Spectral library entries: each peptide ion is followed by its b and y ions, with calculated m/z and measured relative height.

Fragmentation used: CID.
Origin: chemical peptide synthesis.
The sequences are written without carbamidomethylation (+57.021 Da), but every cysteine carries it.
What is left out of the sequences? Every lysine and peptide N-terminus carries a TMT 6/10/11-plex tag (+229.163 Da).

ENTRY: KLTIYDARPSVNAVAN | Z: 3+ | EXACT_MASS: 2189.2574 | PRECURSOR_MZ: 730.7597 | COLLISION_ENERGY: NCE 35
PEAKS
(1192.73,89) (b6), (1029.61,444) (b15^2+), (998.54,156) (y10),
(994.09,1000) (b14^2+), (944.56,711) (b13^2+), (909.04,156) (b12^2+),
(852.02,89) (b11^2+), (710.44,111) (b8^2+), (596.87,645) (b6^2+),
(539.36,44) (b5^2+), (457.83,89) (b4^2+), (401.28,111) (b3^2+),
(350.76,22) (b2^2+)

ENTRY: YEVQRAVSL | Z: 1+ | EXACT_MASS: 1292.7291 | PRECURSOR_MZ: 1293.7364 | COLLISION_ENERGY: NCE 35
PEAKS
(1162.64,659) (b8), (1075.61,388) (b7), (976.54,271) (b6),
(905.50,729) (b5), (901.51,129) (y8), (772.47,1000) (y7),
(749.40,529) (b4), (673.40,94) (y6), (621.34,459) (b3),
(545.34,82) (y5), (522.28,506) (b2), (393.23,82) (b1)

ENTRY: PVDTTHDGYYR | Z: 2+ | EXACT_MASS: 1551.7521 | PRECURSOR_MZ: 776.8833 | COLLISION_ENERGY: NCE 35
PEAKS
(1378.65,70) (b10), (1226.54,30) (y10), (1215.58,30) (b9),
(1127.48,100) (y9), (1052.52,10) (b8), (1012.45,590) (y8),
(995.50,870) (b7), (911.40,50) (y7), (880.47,40) (b6),
(810.35,50) (y6), (743.41,90) (b5), (689.83,60) (b10^2+),
(673.29,50) (y5), (642.37,50) (b4), (608.30,100) (b9^2+),
(558.27,1000) (y4), (541.32,620) (b3), (526.76,90) (b8^2+),
(501.25,10) (y3), (498.25,40) (b7^2+), (440.74,10) (b6^2+),
(426.29,70) (b2), (338.18,10) (y2)

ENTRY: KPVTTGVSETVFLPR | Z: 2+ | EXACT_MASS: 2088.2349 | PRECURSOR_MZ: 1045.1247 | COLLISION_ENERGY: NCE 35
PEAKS
(1818.08,50) (b13), (1704.99,30) (b12), (1557.93,30) (b11),
(1502.82,1000) (y14), (1458.86,60) (b10), (1405.77,10) (y13),
(1357.81,80) (b9), (1306.70,80) (y12), (1228.77,20) (b8),
(1205.65,80) (y11), (1141.73,50) (b7), (1104.60,70) (y10),
(985.64,40) (b5), (958.07,20) (b14^2+), (948.51,80) (y8),
(909.54,30) (b13^2+), (884.60,30) (b4), (861.48,20) (y7),
(853.00,130) (b12^2+), (783.55,70) (b3), (779.47,80) (b11^2+),
(732.44,140) (y6), (729.93,90) (b10^2+), (679.41,50) (b9^2+),
(653.85,30) (y12^2+), (631.39,20) (y5), (614.89,40) (b8^2+),
(587.43,490) (b1), (571.37,40) (b7^2+), (552.81,20) (y10^2+),
(532.32,20) (y4), (385.26,20) (y3)

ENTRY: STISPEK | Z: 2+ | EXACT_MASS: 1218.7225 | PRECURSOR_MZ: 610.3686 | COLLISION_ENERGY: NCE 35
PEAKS
(903.53,300) (y6), (844.46,320) (b6), (802.49,300) (y5),
(715.42,10) (b5), (689.40,1000) (y4), (618.37,380) (b4),
(602.37,690) (y3), (531.33,620) (b3), (505.32,100) (y2),
(452.27,10) (y6^2+), (418.25,400) (b2), (376.28,530) (y1),
(345.21,10) (y4^2+), (317.20,180) (b1)

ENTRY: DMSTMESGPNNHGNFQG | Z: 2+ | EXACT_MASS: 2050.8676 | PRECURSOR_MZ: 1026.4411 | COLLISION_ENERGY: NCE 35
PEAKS
(1707.68,80) (y16), (1587.67,20) (b13), (1576.64,40) (y15),
(1530.65,150) (b12), (1489.61,40) (y14), (1393.59,230) (b11),
(1388.56,50) (y13), (1279.55,180) (b10), (1257.52,70) (y12),
(1165.51,30) (b9), (1128.48,230) (y11), (1068.45,230) (b8),
(1041.45,100) (y10), (1011.43,210) (b7), (988.93,770) (b16^2+),
(984.43,200) (y9), (924.40,1000) (b6), (887.38,60) (y8),
(854.35,180) (y16^2+), (851.36,600) (b14^2+), (795.36,190) (b5),
(794.34,280) (b13^2+), (788.83,30) (y15^2+), (773.33,80) (y7),
(765.83,310) (b12^2+), (745.31,20) (y14^2+), (694.79,20) (y13^2+),
(664.32,140) (b4), (659.29,120) (y6), (629.27,10) (y12^2+),
(564.74,10) (y11^2+), (563.27,80) (b3), (522.23,20) (y5),
(521.23,10) (y10^2+), (492.72,10) (y9^2+), (476.24,70) (b2),
(465.21,10) (y4), (444.19,10) (y8^2+), (345.20,190) (b1)

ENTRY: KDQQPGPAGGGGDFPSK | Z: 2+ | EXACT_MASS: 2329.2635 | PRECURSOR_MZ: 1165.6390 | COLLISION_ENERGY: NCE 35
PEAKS
(1955.00,10) (b16), (1770.92,170) (b14), (1743.85,60) (y16),
(1628.82,160) (y15), (1623.85,960) (b13), (1508.82,30) (b12),
(1500.76,20) (y14), (1451.80,50) (b11), (1394.78,60) (b10),
(1372.71,690) (y13), (1337.76,60) (b9), (1280.74,130) (b8),
(1275.65,60) (y12), (1218.63,130) (y11), (1209.70,10) (b7),
(1121.58,40) (y10), (1112.65,120) (b6), (1055.62,30) (b5),
(1050.54,190) (y9), (993.52,80) (y8), (978.00,20) (b16^2+),
(958.57,730) (b4), (936.50,60) (y7), (934.49,10) (b15^2+),
(885.96,20) (b14^2+), (879.48,50) (y6), (872.43,10) (y16^2+),
(830.51,130) (b3), (822.46,30) (y5), (814.92,10) (y15^2+),
(812.43,120) (b13^2+), (707.43,1000) (y4), (702.46,650) (b2),
(587.43,110) (b1), (561.29,40) (y10^2+), (560.36,280) (y3),
(463.31,30) (y2), (376.28,70) (y1)

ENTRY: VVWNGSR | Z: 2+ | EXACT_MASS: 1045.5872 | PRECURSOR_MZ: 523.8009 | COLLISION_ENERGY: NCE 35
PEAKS
(872.48,410) (b6), (785.45,260) (b5), (728.43,330) (b4),
(718.36,1000) (y6), (619.29,360) (y5), (614.39,290) (b3),
(433.22,100) (y4), (428.31,700) (b2), (329.24,590) (b1),
(319.17,70) (y3), (262.15,20) (y2), (175.12,190) (y1)